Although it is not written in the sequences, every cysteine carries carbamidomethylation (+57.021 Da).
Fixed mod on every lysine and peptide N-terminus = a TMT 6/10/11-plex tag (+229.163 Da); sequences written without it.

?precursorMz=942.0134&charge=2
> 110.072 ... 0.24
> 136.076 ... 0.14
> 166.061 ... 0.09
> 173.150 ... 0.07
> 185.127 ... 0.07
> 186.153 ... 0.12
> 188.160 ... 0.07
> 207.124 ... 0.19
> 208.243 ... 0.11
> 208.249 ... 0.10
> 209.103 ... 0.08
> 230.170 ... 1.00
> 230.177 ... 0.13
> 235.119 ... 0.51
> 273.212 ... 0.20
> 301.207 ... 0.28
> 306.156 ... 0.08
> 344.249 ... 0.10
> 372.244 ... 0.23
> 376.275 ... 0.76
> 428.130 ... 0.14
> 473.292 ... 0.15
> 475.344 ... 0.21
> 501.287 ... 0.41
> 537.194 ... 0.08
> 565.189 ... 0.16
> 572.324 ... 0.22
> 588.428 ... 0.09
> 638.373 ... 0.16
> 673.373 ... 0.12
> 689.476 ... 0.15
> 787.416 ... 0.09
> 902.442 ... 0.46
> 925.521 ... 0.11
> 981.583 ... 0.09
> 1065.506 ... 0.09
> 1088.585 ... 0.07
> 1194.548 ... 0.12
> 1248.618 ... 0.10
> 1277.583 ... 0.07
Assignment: AAEATNDYETLVK
How sure: 0.99
Chemical formula: C77[13C]8H137N17[15N]2O28 | Matched intensity: 65% | Backbone bonds with an ion: 12 of 12
Peaks accounted for: 136.076 = immonium Y; 230.170 = cleaved tag; 273.212 = a1; 301.207 = b1; 344.249 = a2; 372.244 = b2; 376.275 = y1; 473.292 = a3; 475.344 = y2; 501.287 = b3; 572.324 = b4; 588.428 = y3; 673.373 = b5; 689.476 = y4; 787.416 = b6; 902.442 = b7; 981.583 = y6; 1065.506 = b8; 1194.548 = b9; 1277.583 = b10-H2O

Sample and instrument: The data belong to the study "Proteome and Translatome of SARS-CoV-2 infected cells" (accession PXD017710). Sample: Homo sapiens. Sample details: run type: fraction series; material: cells; fraction: 2. Enzyme: trypsin. Run on Q Exactive HF, fragmented with HCD.